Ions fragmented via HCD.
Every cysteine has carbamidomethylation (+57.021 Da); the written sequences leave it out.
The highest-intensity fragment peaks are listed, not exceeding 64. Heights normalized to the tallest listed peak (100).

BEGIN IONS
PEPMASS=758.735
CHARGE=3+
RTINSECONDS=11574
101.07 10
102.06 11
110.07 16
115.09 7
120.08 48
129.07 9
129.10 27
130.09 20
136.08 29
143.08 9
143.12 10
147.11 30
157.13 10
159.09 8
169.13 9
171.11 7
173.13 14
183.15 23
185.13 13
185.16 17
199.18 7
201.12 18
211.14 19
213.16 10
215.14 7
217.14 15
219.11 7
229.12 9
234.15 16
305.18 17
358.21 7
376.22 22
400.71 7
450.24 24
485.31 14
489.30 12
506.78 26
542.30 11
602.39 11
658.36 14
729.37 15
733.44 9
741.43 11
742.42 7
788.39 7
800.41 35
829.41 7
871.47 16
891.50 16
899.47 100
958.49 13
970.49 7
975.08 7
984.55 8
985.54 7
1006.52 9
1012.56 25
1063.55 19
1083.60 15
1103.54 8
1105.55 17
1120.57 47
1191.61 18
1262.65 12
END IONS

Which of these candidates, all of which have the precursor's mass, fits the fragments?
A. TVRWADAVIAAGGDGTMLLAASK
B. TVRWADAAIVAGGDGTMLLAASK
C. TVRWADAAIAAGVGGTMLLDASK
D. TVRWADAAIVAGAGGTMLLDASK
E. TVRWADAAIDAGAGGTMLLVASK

A = TVRWADAVIAAGGDGTMLLAASK. How many b and y ions match? 22 for A, 19 for B, 9 for C, 14 for D and 8 for E.

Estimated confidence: 99%
Ions assigned:
147.11  y1
234.15  y2
305.18  y3
376.22  y4
489.30  y5
602.39  y6
733.44  y7
891.50  y9
1063.55  y11
1120.57  y12
1191.61  y13
1262.65  y14
201.12  b2
729.37  b6
800.41  b7
400.71  b7^2
899.47  b8
450.24  b8^2
1012.56  b9
506.78  b9^2
1083.60  b10
542.30  b10^2
129.10  y1-H2O
130.09  y1-NH3
358.21  y4-H2O
1103.54  y12-NH3
173.13  a2
101.07  AG-CO internal
115.09  AA-CO internal
129.07  AG internal
143.08  AA internal
143.12  AV-CO internal
157.13  IA-CO internal
171.11  AV internal
185.13  IA internal
185.16  VI-CO internal
213.16  VI internal
159.09  Imm-W